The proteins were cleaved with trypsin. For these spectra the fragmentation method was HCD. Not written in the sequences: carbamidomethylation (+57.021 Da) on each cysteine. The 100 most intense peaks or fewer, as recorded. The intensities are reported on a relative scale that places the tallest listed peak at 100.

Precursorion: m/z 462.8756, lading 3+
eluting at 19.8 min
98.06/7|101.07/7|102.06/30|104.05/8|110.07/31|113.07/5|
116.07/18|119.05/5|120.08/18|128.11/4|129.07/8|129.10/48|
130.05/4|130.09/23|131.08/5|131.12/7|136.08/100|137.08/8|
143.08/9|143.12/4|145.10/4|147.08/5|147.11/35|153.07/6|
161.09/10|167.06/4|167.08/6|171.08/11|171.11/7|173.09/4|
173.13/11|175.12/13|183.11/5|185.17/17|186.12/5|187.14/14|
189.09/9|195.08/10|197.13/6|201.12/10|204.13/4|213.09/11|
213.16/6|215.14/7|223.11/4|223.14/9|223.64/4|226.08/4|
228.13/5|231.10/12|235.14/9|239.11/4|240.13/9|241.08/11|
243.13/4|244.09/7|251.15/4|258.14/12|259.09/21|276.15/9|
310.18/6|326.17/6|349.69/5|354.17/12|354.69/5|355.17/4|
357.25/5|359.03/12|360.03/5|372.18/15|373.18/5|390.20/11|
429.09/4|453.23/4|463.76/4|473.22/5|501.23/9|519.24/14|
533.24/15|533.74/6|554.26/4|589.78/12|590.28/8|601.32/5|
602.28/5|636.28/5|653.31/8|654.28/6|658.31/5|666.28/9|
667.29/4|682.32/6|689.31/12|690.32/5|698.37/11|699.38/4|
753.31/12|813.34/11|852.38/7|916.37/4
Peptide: EEIVYSM(+15.99)ENEK [confident]
Monoisotopic mass: 1385.6021 Da
Mass error: +2.1 ppm
Bond coverage: 9 of 10
Observed mass: 1385.605 Da
Stretches of unproven order: none
Ion assignments:
147.11: y1
276.15: y2
390.20: y3
519.24: y4
666.28: y5
753.31: y6
916.37: y7
259.09: b2
372.18: b3
129.10: y1-H2O
130.09: y1-NH3
258.14: y2-H2O
373.18: y3-NH3
501.23: y4-H2O
602.28: y5-CH4SO
689.31: y6-CH4SO
852.38: y7-CH4SO
241.08: b2-H2O
453.23: b4-H2O
102.06: a1
231.10: a2
104.05: imm. M
136.08: imm. Y
137.08: imm. Y iso1
690.32: y6-CH4SO iso1